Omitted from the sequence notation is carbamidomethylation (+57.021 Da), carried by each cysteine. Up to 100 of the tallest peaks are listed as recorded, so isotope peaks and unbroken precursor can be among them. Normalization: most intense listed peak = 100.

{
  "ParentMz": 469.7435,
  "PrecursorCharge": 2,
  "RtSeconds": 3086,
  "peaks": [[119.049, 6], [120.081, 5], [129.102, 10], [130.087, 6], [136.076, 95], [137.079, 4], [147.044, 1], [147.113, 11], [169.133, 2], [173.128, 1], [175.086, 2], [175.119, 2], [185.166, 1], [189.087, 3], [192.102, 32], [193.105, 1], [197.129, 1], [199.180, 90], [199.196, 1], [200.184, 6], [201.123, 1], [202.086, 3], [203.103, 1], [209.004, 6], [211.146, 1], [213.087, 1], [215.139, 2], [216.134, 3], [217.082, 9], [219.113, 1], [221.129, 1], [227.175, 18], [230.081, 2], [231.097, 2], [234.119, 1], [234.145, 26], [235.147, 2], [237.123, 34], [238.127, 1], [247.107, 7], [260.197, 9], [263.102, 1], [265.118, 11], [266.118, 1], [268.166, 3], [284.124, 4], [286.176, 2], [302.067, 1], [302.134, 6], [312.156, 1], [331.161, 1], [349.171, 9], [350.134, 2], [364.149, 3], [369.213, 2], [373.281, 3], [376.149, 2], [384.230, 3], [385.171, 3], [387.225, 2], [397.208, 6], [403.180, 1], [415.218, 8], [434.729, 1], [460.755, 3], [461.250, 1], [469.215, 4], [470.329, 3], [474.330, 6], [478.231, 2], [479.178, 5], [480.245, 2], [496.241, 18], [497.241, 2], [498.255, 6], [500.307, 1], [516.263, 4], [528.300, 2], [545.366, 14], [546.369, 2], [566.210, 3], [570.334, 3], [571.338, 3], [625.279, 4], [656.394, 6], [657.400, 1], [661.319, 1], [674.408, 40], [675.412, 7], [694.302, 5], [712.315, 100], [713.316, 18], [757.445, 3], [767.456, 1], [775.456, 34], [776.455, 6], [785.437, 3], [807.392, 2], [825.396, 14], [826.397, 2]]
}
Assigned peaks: 120.081 -> Imm-F | 129.102 -> y1-18 | 130.087 -> y1-17 | 147.113 -> y1 | 173.128 -> int IS-28 | 189.087 -> int SE-28 | 199.180 -> a2 | 200.184 -> a2+i | 201.123 -> int IS | 216.134 -> y2-18 | 217.082 -> int SE | 227.175 -> b2 | 234.145 -> y2 | 235.147 -> y2+i | 263.102 -> int FD | 331.161 -> y3-18 | 349.171 -> y3 | 350.134 -> int FDS | 364.149 -> int SEF | 478.231 -> y4-18 | 479.178 -> int SEFD | 496.241 -> y4 | 497.241 -> y4+i | 625.279 -> y5 | 694.302 -> y6-18 | 712.315 -> y6 | 713.316 -> y6+i | 807.392 -> y7-18 | 825.396 -> y7 | 826.397 -> y7+i
Best hit: LISEFDSK [99%]
Chemical formula: C42H67N9O15
Theoretical neutral mass: 937.4757 Da
Error: -3.4 ppm
Bond coverage: 7 of 7
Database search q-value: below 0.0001
Protein: Uncharacterized protein (BSQ50_11565, A0A3S6QYS5)
Organism: Liquorilactobacillus nagelii
Probably mixed in: YTEATLIK/2 at m/z 469.76, with 260.197 -> y2 | 265.118 -> b2 | 373.281 -> y3 | 474.330 -> y4 | 545.366 -> y5 | 674.408 -> y6 | 775.456 -> y7

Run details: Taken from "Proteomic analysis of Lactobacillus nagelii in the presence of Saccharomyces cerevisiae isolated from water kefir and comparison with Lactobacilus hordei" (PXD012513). The enzyme used for digestion was trypsin. The instrument was Q Exactive HF, and the fragmentation method was HCD.